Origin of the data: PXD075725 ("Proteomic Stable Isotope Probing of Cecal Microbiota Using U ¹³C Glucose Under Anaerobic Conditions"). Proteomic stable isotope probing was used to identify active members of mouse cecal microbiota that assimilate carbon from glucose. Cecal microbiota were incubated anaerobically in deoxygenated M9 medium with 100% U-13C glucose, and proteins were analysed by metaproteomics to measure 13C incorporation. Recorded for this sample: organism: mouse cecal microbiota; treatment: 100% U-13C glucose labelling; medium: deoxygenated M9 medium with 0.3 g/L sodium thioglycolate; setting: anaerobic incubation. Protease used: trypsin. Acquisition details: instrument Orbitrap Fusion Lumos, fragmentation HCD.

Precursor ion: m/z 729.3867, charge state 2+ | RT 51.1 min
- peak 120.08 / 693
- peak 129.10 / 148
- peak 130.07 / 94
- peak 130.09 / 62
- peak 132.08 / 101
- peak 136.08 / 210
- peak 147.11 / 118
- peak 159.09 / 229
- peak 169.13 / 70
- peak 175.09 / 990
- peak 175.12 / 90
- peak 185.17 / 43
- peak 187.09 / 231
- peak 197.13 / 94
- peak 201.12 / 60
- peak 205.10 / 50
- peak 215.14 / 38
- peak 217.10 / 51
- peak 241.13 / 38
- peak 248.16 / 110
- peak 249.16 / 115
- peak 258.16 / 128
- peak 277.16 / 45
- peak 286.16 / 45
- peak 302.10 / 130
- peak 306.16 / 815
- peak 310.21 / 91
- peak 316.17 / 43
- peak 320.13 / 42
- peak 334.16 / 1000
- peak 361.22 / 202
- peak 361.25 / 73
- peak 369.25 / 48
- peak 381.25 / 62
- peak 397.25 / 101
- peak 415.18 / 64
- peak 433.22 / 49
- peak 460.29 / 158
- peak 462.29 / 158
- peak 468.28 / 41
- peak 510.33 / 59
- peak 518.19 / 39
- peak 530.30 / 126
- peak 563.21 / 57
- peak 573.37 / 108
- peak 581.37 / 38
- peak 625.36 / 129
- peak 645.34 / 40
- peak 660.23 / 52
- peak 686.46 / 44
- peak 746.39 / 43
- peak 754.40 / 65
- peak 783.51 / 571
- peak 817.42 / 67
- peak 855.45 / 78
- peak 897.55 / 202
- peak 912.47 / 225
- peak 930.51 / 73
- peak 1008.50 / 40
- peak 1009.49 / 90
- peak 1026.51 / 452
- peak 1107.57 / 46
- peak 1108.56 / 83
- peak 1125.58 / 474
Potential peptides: {"DADIILATGGPGMVK": "90%"}
Mods: none | Calculated monoisotopic mass: 1456.7596 Da | Explained intensity: 7% | Bond coverage: 7 of 14 | Observed mass: 1456.759 Da | Residues the ladder does not order: D1-D3, G9-V14
Marked peaks: y1-H2O 129.10, y1-NH3 130.09, y1 147.11, b3 302.10, b4 415.18, y7 645.34, y8 746.39, y9 817.42, y10 930.51